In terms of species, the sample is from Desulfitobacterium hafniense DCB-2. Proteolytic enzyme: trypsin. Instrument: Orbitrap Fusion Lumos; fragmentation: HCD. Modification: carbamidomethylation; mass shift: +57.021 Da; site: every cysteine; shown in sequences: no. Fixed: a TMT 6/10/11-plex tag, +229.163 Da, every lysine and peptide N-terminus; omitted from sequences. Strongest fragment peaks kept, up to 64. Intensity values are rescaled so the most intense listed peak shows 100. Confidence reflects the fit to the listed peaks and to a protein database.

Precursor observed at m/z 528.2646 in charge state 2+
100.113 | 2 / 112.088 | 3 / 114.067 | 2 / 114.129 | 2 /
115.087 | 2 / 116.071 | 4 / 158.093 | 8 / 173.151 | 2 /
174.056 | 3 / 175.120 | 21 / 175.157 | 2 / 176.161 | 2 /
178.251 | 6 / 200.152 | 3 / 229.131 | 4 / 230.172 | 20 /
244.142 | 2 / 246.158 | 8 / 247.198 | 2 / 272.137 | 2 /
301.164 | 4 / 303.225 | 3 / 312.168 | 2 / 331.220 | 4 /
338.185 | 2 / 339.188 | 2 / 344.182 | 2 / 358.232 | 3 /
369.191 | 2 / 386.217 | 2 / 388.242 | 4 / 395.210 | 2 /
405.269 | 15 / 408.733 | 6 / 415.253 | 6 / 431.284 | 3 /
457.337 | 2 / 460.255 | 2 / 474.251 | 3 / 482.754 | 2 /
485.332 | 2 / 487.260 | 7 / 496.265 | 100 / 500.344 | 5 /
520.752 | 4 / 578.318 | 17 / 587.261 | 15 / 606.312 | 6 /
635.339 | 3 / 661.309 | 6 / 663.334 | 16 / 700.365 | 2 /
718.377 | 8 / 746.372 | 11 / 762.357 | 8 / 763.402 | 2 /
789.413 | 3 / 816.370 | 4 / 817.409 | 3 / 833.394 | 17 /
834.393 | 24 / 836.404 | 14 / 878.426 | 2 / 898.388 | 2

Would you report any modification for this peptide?
Yes, modified as follows: dioxidation on W3 and oxidation on M5.

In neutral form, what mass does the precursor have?
1054.515 Da, calculated as (m/z − 1.00728) × 2.

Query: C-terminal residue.
Arginine [R].

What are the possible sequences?
TGW(+31.99)GM(+15.99)AR (prob. 90%)

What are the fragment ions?
112.088 [immonium R-17] | 158.093 [y1-17] | 175.120 [y1] | 229.131 [y2-17] | 230.172 [tag ion] | 246.158 [y2] | 303.225 [a1] | 331.220 [b1] | 386.217 [y4-64] | 388.242 [b2] | 496.265 [precursor-64^2] | 578.318 [a3] | 606.312 [b3] | 635.339 [a4] | 661.309 [y6-64] | 663.334 [b4] | 746.372 [b5-64] | 817.409 [b6-64]